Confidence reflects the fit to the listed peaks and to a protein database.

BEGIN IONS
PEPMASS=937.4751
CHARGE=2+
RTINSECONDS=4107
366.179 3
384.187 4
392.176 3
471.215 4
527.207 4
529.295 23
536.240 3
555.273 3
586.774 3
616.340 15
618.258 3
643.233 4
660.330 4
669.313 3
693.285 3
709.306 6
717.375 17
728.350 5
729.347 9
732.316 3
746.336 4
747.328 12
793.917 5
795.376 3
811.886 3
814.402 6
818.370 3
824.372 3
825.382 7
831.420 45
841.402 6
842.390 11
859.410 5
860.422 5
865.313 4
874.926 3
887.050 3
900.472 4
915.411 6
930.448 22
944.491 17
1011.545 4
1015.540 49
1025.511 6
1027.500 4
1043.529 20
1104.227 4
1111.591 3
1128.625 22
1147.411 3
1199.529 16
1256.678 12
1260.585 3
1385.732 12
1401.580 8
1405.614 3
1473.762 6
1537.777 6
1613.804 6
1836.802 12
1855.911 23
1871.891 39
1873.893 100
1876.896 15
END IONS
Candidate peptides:
- SNSLSEQLAINTSPDAVK (high)
Modified residues: none; Elemental formula: C78H132N22O31; Monoisotopic mass: 1872.9429 Da; Precursor mass error: -3.9 ppm; Cleavages seen: 9 of 17; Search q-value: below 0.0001; Source protein: FK506-binding protein 15 (FKBP15, Q5T1M5); Residues: 344-361
Fragment assignments:
  384.19 b4-H2O
  471.22 b5-H2O
  529.30 y5
  616.34 y6
  717.38 y7
  746.34 b7
  814.40 y8-NH3
  831.42 y8
  841.40 b8-H2O
  842.39 b8-NH3
  859.41 b8
  930.45 b9
  944.49 y9
  1015.54 y10
  1025.51 b10-H2O
  1043.53 b10
  1111.59 y11-NH3
  1128.63 y11
  1256.68 y12
  1385.73 y13

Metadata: The sample was taken from Homo sapiens. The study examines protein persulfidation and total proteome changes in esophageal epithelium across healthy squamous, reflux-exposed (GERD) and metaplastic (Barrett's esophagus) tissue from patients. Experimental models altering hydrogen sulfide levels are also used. Biopsies lysed in HEN buffer with NBF-Cl; persulfidated proteins enriched (dimedone-based switch) or total proteome after methanol/chloroform precipitation; trypsin digestion, HLB desalting; nanoLC C18 gradient, timsTOF Pro 2 PASEF DDA; PEAKS Online. Experimental condition: material: esophageal biopsy. The sample was digested using trypsin. Spectra were acquired on timsTOF Pro 2.